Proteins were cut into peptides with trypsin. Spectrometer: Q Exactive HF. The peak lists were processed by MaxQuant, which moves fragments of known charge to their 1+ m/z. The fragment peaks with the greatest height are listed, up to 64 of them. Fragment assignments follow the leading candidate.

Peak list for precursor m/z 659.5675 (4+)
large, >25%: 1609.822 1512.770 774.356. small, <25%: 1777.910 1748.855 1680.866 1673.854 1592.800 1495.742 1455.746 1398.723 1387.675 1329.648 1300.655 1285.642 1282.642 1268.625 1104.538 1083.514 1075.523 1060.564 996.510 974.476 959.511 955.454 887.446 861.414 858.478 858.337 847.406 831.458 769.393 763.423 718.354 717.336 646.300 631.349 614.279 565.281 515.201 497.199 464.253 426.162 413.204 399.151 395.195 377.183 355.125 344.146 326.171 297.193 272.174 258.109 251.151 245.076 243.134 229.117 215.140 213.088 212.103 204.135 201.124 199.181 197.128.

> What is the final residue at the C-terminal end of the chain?
Arginine (R)

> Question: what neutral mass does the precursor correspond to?
Result 2634.241 Da; calc: (m/z − 1.00728) × 4.

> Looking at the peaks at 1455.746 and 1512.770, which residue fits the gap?
For a gap of 57.024, the match is glycine (G), with residue mass 57.021.

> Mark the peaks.
ion	m/z
int VE-CO	201.124
int PGG	212.103
int DP	213.088
int VE	229.117
int ED	245.076
b3	258.109
y2	272.174
int VED	344.146
b4-H2O	355.125
b5-H2O	426.162
b6-H2O	497.199
y9++	565.281
b7	614.279
y6	763.423
y7-NH3	861.414
y11-NH3	1268.625
y11	1285.642
y12	1398.723
y13	1455.746
y14-NH3	1495.742
y14	1512.770
y15-NH3	1592.800
y15	1609.822
y16	1680.866
y17	1777.910

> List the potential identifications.
EGADAAVEDPAPGGIGVNHDTSFRPR 99%

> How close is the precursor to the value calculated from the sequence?
The calculated m/z equals 659.5678; accordingly, the error equals -0.5 ppm.